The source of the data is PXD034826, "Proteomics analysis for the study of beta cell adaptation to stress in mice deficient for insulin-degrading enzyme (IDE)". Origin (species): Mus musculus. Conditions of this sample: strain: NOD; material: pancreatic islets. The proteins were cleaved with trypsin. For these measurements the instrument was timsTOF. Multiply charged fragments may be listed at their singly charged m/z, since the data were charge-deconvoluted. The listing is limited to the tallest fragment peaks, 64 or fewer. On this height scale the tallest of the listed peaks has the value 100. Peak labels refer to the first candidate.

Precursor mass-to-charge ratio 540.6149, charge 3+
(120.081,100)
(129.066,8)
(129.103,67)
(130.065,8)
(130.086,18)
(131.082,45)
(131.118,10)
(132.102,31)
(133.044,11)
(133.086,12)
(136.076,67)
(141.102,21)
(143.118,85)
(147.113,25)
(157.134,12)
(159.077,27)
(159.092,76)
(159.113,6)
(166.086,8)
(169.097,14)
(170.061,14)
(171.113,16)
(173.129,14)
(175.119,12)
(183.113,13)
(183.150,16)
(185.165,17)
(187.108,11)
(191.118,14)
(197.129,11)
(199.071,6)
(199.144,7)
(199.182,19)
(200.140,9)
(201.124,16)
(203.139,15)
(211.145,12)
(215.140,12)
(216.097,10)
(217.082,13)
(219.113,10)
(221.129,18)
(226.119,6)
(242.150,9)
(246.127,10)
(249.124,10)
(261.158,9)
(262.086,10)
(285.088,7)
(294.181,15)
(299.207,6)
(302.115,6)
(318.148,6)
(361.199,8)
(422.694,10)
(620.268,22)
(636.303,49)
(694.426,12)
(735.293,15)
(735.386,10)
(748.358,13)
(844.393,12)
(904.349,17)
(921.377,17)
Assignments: 129.103 = y1-H2O, 130.086 = y1-NH3, 133.044 = imm(C(cam)), 141.102 = b2-H2O^2+, 143.118 = a1, 147.113 = y1, 171.113 = b1, 299.207 = b2, 636.303 = y5
Possible sequences:
1. (+57.02)-LKELESQVSC(+57.02)LEK - 0.35
Measured neutral mass: 1618.823 Da